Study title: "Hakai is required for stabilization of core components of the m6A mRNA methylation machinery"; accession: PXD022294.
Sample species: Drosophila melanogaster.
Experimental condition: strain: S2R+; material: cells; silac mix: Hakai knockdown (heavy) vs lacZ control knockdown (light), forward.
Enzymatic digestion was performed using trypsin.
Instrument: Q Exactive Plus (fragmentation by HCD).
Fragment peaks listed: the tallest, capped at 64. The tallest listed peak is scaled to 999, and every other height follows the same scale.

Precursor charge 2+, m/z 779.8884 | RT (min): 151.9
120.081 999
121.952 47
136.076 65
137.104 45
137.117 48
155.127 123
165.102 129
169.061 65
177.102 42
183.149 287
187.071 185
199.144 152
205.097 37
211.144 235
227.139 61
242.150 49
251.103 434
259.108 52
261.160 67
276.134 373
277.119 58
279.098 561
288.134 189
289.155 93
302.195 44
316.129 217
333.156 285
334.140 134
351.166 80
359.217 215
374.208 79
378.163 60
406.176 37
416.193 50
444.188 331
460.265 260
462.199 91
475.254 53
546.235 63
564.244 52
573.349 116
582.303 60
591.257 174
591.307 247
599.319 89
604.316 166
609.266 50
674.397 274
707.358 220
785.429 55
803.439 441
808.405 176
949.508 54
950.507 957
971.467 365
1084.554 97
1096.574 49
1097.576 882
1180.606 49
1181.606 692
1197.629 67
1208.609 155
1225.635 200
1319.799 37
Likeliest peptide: EGFQFFETLTGFK[Label:13C(6)15N(2)]
Probability correct: 0.99
PTMs: a heavy SILAC label on K13
Calculated mass: 1557.7595 Da
Precursor error: +1.8 ppm
Bond coverage: 11 of 12
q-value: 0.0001
From protein: AT28824p (Pgm2a, Q86NU8)
Residues: 416-428
Stretches of unproven order: E1-G2
Peaks accounted for: 120.081 [imm F], 137.117 [y1-H2O], 155.127 [y1], 169.061 [b2-H2O], 177.102 [int(GF-CO)], 187.071 [b2], 205.097 [int(GF)], 259.108 [int(FE-H2O)], 276.134 [int(FQ)], 277.119 [int(FE)], 302.195 [y2], 316.129 [b3-H2O], 333.156 [int(GFQ)], 334.140 [b3], 359.217 [y3], 444.188 [b4-H2O], 460.265 [y4], 462.199 [b4], 573.349 [y5], 591.257 [b5-H2O], 604.316 [y10-H2O(2+)], 609.266 [b5], 674.397 [y6], 785.429 [y7-H2O], 803.439 [y7], 950.507 [y8], 1097.576 [y9], 1208.609 [y10-NH3], 1225.635 [y10]